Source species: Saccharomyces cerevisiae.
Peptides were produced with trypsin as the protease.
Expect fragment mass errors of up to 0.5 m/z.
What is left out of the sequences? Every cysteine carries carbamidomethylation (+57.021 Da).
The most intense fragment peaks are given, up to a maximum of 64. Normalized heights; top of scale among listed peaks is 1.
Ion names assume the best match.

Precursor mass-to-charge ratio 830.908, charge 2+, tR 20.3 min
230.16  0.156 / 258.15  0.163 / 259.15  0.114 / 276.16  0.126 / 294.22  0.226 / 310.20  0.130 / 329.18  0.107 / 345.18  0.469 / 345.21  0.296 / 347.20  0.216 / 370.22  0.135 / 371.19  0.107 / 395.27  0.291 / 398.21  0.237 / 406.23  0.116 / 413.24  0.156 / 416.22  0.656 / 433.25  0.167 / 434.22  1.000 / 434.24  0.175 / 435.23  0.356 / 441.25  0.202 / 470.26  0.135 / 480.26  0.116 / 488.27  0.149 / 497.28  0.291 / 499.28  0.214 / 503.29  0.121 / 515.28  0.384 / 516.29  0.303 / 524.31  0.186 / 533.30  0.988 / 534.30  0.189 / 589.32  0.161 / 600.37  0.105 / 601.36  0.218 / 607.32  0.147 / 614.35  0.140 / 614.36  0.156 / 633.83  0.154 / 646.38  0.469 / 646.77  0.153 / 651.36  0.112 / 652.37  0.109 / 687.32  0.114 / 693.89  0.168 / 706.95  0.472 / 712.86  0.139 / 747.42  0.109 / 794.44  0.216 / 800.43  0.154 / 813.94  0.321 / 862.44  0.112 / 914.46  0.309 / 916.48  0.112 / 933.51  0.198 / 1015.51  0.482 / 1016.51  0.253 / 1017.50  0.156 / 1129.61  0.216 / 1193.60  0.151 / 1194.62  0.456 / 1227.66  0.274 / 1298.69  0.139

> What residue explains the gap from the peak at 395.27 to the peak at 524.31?
Gap: 129.04 | Match: glutamate (E) | Residue mass: 129.04

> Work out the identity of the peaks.
mz,ion
294.22,y2 +FK
395.27,y3 +T
524.31,y4 +E
652.37,y5 +Q
914.46,y7 +DF
1015.51,y8 +T
1227.66,y10 +VL
614.36,y10^2+
1298.69,y11 +A
276.16,b3 +STS
434.22,b5 +SA
533.30,b6 +V
646.38,b7 +L
747.42,b8 +T
862.44,b9 +D
258.15,b3-H2O
345.18,b4-H2O
416.22,b5-H2O
515.28,b6-H2O
406.23,a5
534.30,b6 isotope
1016.51,y8 isotope

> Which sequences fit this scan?
1. STSSAVLTDFQETFK (0.99)